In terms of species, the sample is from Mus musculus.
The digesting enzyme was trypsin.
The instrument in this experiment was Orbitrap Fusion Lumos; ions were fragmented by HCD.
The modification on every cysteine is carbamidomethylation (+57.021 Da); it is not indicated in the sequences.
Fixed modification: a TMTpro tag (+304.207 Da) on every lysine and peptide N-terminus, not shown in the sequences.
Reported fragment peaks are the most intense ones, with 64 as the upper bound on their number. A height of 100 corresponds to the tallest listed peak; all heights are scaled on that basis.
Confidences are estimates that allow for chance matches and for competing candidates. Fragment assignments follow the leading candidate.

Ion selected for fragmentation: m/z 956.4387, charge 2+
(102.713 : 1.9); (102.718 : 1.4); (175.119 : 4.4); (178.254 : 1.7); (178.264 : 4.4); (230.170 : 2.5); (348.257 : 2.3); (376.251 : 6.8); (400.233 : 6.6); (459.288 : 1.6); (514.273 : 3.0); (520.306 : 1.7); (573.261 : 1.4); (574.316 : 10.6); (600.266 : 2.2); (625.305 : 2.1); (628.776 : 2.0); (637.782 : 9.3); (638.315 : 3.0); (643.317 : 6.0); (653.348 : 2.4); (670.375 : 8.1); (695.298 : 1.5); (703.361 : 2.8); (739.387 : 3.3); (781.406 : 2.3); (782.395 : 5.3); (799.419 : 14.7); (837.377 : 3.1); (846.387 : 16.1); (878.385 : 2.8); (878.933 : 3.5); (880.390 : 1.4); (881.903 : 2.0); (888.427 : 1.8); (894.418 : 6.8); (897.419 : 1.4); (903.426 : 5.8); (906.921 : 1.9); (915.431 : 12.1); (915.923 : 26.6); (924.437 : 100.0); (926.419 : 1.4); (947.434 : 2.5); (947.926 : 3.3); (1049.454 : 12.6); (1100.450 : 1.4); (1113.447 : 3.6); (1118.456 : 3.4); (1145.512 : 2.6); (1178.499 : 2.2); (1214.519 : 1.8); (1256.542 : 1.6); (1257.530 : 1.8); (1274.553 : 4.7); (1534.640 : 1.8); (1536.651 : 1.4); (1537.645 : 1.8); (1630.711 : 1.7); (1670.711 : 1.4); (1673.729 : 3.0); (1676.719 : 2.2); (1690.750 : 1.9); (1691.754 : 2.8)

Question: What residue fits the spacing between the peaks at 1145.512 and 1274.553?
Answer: Gap: 129.041 | Match: glutamate (E) | Residue mass: 129.043

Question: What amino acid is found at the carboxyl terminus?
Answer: R, arginine.

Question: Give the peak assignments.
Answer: 175.119 = y1 +R | 400.233 = y3 +PQ | 670.375 = y6 +GGR | 799.419 = y7 +E | 1145.512 = y10 +CAD | 573.261 = y10(2+) | 1274.553 = y11 +E | 637.782 = y11(2+) | 695.298 = y12(2+) +D | 376.251 = b1 +A | 638.315 = b3 +M(ox)D | 1113.447 = b7 | 653.348 = y6-NH3 | 781.406 = y7-H2O | 782.395 = y7-NH3 | 897.419 = y8-NH3 | 1256.542 = y11-H2O | 1257.530 = y11-NH3 | 628.776 = y11-H2O(2+) | 459.288 = b2-CH4SO | 574.316 = b3-CH4SO | 703.361 = b4-CH4SO | 1049.454 = b7-CH4SO | 1178.499 = b8-CH4SO | 348.257 = a1 | 924.437 = p-CH4SO(2+) | 947.434 = p-H2O(2+) | 947.926 = p-NH3(2+)

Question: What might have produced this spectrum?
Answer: AM(ox)DECADEGGRPQR - 99%